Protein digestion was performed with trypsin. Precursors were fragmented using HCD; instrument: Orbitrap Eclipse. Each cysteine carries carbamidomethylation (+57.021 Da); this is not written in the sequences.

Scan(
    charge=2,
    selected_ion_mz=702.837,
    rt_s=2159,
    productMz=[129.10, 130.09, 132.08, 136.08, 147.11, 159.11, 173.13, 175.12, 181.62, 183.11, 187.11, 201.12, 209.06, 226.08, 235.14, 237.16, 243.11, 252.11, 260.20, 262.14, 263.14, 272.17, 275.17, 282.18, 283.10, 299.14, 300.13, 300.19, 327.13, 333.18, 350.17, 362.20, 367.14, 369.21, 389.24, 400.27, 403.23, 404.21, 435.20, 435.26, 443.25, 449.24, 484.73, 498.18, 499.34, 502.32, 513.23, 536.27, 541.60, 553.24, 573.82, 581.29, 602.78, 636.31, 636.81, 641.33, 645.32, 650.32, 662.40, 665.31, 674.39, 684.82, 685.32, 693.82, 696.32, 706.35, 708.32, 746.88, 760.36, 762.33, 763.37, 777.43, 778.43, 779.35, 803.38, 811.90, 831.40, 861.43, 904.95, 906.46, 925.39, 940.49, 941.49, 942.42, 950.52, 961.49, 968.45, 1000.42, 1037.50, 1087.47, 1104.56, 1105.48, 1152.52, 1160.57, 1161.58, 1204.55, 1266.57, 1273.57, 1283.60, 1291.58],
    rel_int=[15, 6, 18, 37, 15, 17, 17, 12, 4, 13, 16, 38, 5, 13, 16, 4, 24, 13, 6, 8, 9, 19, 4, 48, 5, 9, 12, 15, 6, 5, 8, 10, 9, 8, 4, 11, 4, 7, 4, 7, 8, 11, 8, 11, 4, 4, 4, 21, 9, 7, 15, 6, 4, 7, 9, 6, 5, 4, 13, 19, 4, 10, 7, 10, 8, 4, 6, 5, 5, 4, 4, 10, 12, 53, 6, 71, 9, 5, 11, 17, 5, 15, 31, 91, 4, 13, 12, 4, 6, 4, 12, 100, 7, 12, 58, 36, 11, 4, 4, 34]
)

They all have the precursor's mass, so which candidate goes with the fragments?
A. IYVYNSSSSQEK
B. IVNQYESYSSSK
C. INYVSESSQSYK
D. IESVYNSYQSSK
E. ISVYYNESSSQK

ISVYYNESSSQK, candidate E. How many b and y ions match? 4 for A, 2 for B, 4 for C, 5 for D and 15 for E.

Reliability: 0.99
Fragment assignments: y9 (1105.48); y8 (942.42); y7 (779.35); b3-H2O (282.18); b2 (201.12); immonium Y (136.08); y10 (1204.55); y11 (1291.58); y5 (536.27); y6 (665.31); int. SV-CO (159.11); a2 (173.13); int. VY-CO (235.14); int. SV (187.11); y1 (147.11); y1-H2O (129.10); b3 (300.19); b2-H2O (183.11); y4 (449.24); y3 (362.20); int. VY (263.14); int. YY-CO (299.14); int. SVY (350.17); y9 2+ (553.24); int. YY (327.13); y1-NH3 (130.09); y8-NH3 (925.39); y2 (275.17); y10 2+ (602.78); int. SVYY (513.23); y9-H2O (1087.47); y11-H2O (1273.57); y7-NH3 (762.33)